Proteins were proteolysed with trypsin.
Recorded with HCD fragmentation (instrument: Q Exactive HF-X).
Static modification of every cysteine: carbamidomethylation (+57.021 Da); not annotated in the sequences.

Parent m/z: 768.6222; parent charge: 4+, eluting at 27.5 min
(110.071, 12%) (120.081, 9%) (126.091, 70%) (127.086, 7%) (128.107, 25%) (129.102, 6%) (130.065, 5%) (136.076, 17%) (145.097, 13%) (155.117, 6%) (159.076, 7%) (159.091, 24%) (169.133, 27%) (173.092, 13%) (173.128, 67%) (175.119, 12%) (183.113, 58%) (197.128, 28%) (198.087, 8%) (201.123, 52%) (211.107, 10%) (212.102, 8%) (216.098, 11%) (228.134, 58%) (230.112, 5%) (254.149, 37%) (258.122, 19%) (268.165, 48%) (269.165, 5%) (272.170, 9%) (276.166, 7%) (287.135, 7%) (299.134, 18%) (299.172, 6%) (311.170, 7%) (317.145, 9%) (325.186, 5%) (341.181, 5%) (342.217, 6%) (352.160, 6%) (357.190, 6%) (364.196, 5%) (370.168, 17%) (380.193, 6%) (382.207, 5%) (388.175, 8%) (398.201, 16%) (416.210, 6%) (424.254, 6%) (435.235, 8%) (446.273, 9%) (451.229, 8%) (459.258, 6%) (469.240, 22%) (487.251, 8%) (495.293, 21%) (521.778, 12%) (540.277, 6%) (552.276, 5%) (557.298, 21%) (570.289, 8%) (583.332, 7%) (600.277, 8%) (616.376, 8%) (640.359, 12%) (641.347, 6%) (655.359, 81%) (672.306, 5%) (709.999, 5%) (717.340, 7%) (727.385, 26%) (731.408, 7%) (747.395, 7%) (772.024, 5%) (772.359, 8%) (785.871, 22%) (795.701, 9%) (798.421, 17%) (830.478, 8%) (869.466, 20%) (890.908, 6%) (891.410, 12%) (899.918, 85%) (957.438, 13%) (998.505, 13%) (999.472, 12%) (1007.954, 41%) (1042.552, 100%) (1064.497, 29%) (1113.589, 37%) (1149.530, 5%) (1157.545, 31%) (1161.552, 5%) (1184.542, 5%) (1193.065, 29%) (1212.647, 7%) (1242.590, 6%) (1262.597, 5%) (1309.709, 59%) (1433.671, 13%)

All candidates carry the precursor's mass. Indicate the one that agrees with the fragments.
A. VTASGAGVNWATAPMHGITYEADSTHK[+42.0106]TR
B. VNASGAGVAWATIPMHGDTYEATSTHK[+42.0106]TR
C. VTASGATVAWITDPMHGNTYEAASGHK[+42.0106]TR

Option: C; peptide: VTASGATVAWITDPMHGNTYEAASGHK[+42.0106]TR.

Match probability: 99%
Marked peaks: imm. H at 110.071, imm. K(ac)-NH3 at 126.091, imm. Y at 136.076, internal TA-CO at 145.097, internal AS at 159.076, imm. W at 159.091, internal TA at 173.092, a2 at 173.128, y1 at 175.119, b2-H2O at 183.113, internal NT-H2O at 198.087, b2 at 201.123, internal GAT-H2O at 212.102, internal NT at 216.098, internal GAT at 230.112, b3-H2O at 254.149, internal AW at 258.122, y2 at 276.166, internal ASGA at 287.135, internal TASG at 317.145, b4-H2O at 341.181, internal VAW at 357.190, y6++ at 364.196, b5-H2O at 398.201, b5 at 416.210, y8++ at 435.235, y3 at 446.273, a6 at 459.258, b6-H2O at 469.240, b6 at 487.251, b7-H2O at 570.289, y4 at 583.332, y16+++ at 600.277, y5 at 640.359, y18+++ at 672.306, y19+++ at 709.999, y13++ at 717.340, y6 at 727.385, y20+++ at 772.024, y20+++ 13C at 772.359, y14++ at 785.871, y21+++ at 795.701, y7 at 798.421, y8 at 869.466, y16-H2O++ at 890.908, y16-NH3++ at 891.410, y16++ at 899.918, y17++ at 957.438, y9 at 998.505, y18++ at 1007.954, y19++ at 1064.497, y20++ at 1157.545, y10 at 1161.552, y21-NH3++ at 1184.542, y21++ at 1193.065, y22++ at 1242.590, y11 at 1262.597, y13 at 1433.671